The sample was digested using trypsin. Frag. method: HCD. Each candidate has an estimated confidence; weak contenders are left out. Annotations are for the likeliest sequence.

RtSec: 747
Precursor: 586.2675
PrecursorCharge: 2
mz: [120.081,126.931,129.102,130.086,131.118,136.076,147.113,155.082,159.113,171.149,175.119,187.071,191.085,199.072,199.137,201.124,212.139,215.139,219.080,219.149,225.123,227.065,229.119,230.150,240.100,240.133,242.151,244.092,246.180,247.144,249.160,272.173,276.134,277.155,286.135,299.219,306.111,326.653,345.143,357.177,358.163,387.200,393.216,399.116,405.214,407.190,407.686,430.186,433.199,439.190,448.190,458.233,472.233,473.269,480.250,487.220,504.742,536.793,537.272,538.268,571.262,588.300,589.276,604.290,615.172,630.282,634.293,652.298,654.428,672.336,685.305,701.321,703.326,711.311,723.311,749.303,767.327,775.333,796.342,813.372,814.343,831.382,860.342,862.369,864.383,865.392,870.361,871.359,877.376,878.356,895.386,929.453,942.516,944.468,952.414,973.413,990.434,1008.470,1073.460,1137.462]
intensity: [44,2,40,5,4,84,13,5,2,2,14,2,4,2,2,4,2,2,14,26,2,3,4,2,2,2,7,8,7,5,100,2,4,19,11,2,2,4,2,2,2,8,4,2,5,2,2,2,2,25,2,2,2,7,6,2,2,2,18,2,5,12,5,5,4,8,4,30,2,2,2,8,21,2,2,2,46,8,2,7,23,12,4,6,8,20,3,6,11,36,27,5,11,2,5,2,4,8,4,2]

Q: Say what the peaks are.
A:
- y1 +K, 147.113
- y2 +V, 246.180
- y3 +M[+15.9949], 393.216
- y4 +S, 480.250
- y5 +G, 537.272
- y6 +N[+0.9840], 652.298
- y6++, 326.653
- y7 +D, 767.327
- y8 +Q, 895.386
- y9 +L, 1008.470
- y9++, 504.742
- b2 +YL, 277.155
- b3 +Q, 405.214
- y1-H2O, 129.102
- y1-NH3, 130.086
- y5-CH4SO, 473.269
- y6-CH4SO, 588.300
- y6-H2O, 634.293
- y7-CH4SO, 703.326
- y8-CH4SO, 831.382
- y8-H2O, 877.376
- y8-NH3, 878.356
- y8-H2O++, 439.190
- y9-CH4SO, 944.468
- b3-H2O, 387.200
- a2, 249.160
- int(LQ), 242.151
- int(QD), 244.092
- int(LQD), 357.177
- Imm-Y, 136.076

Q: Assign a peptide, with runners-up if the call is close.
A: YLQDN[+0.9840]GSM[+15.9949]VK
Chance of being right: 99%
Also possible: none in contention

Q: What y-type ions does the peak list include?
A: y1, y2, y3, y4, y5, y6, y7, y8 and y9.